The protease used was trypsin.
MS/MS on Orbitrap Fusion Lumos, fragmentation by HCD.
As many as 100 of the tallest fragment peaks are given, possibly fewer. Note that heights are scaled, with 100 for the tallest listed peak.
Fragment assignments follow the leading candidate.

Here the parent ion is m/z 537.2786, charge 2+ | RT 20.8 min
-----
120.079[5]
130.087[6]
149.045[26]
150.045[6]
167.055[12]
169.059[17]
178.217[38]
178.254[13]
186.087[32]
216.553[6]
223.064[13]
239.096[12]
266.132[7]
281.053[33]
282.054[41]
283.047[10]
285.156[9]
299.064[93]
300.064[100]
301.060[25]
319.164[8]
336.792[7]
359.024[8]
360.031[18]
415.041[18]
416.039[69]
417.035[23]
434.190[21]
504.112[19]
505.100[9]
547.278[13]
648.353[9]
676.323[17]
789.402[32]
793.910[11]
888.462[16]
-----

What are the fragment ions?
130.09 is y1-NH3, 169.06 is b2-NH3, 186.09 is b2, 285.16 is b3, 319.16 is y3, 434.19 is y4, 547.28 is y5, 676.32 is y6, 789.40 is y7, 888.46 is y8

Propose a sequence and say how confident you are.
GQVLEIN[Deamidated]GDK, 0.99

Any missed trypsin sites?
No site was missed.

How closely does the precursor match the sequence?
Taking 537.2773 as the calculated m/z, the error equals +2.4 ppm.

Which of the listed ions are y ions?
y3, y4, y5, y6, y7 and y8.

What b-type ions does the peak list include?
b2 and b3.